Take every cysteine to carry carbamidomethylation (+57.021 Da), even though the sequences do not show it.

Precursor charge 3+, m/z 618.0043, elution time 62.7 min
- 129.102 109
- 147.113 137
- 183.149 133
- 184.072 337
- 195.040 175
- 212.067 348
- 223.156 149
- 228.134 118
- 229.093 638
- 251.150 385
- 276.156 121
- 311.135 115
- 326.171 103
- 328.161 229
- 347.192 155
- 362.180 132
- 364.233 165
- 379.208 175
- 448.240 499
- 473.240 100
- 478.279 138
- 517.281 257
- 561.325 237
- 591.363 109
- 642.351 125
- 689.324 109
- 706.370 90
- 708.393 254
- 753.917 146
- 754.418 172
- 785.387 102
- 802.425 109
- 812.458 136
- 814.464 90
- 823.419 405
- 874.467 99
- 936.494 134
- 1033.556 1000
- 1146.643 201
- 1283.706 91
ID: NNVQIHLPLDFITAEK
P(correct): 99%
Close rivals: none in contention
Chemical formula: C84H134N22O25; Mass error: +1.1 ppm; Protein's organism: Psylliodes chrysocephalus; Order taken from the database: Q4-I5
Fragment annotation: {"y1-H2O": 129.102, "y1": 147.113, "b2-NH3": 212.067, "int. IH-CO": 223.156, "int. VQ": 228.134, "b2": 229.093, "int. IH": 251.150, "y2": 276.156, "b3-NH3": 311.135, "int. PLD": 326.171, "b3": 328.161, "y3": 347.192, "int. IHL": 364.233, "int. QIH": 379.208, "y4": 448.240, "int. PLDF": 473.240, "int. VQIH": 478.279, "y9 2+": 517.281, "y5": 561.325, "y11 2+": 642.351, "b6": 706.370, "y6": 708.393, "y13-H2O 2+": 753.917, "y13-NH3 2+": 754.418, "b7-NH3": 802.425, "y14 2+": 812.458, "y7": 823.419, "y8": 936.494, "y9": 1033.556, "y10": 1146.643, "y11": 1283.706}

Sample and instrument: Sample from Psylliodes chrysocephalus. Sample details: material: whole body, adult females (pool of 4). Protease: trypsin. Mass spectrometer Q Exactive, fragmentation HCD.